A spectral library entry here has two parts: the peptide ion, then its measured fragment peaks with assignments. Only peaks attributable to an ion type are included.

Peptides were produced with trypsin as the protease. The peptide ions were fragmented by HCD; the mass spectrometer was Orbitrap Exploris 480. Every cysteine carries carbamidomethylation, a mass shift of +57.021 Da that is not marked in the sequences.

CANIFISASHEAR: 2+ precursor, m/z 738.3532
120.080=6% = immonium F
133.043=16% = a1
175.119=11% = y1
200.139=9% = int(NI-CO)
204.080=20% = a2
228.134=6% = int(NI)
232.074=33% = b2
246.155=11% = y2
346.117=72% = b3
375.199=7% = y3
431.206=21% = a4
459.201=26% = b4
512.258=6% = y4
578.274=5% = a5
589.246=7% = b5-NH3
599.287=12% = y5
606.271=10% = b5
622.821=5% = y11^2
670.325=15% = y6
729.343=5% = prec-H2O^2
729.848=12% = prec-NH3^2
730.355=19% = prec-NH3^2 iso1
757.357=70% = y7
870.441=56% = y8
1017.509=100% = y9
1130.593=17% = y10
1244.638=18% = y11
ID confidence: 99%